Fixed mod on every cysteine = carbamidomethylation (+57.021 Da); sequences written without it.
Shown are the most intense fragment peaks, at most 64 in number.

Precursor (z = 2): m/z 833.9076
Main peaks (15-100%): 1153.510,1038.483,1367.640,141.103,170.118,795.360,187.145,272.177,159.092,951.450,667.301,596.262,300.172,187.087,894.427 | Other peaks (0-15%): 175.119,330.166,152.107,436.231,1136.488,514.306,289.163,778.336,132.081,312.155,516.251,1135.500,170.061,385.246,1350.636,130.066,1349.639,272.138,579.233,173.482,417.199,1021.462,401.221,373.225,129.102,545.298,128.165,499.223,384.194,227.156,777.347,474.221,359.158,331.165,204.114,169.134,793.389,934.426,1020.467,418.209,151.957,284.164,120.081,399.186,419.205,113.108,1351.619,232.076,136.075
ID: LWK[+86.0368]DSGVQACFNR 90%
Molecular formula: C73H111N21O22S; Monoisotopic mass: 1665.7933 Da; Precursor error: +4.4 ppm; Intensity explained: 69%; Bond coverage: 11 of 12; Protein match: Guanine nucleotide-binding protein G(i) subunit alpha-1 (Gnai1, B2RSH2); Position in protein: 130-142; Species: Mus musculus; Neutral mass: 1665.801 Da
Matched peaks: 120.081 -> F immonium, 159.092 -> W immonium, 175.119 -> y1, 232.076 -> internal AC, 272.138 -> y2-NH3, 272.177 -> a2, 289.163 -> y2, 300.172 -> b2, 330.166 -> internal K[+86.0368]D, 359.158 -> internal DSGV, 373.225 -> internal WK[+86.0368]-CO, 399.186 -> internal K[+86.0368]DS-H2O, 401.221 -> internal WK[+86.0368], 417.199 -> internal K[+86.0368]DS, 419.205 -> y3-NH3, 436.231 -> y3, 474.221 -> internal K[+86.0368]DSG, 514.306 -> b3, 579.233 -> y4-NH3, 596.262 -> y4, 667.301 -> y5, 778.336 -> y6-NH3, 795.360 -> y6, 894.427 -> y7, 934.426 -> y8-NH3, 951.450 -> y8, 1020.467 -> y9-H2O, 1021.462 -> y9-NH3, 1038.483 -> y9, 1135.500 -> y10-H2O, 1136.488 -> y10-NH3, 1153.510 -> y10, 1349.639 -> y11-H2O, 1350.636 -> y11-H2O isotope, 1367.640 -> y11

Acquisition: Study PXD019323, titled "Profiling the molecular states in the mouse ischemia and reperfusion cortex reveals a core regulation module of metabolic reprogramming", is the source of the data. Sample species: Mus musculus. Digested with trypsin. Spectra were acquired by HCD fragmentation; the instrument was Q Exactive Plus.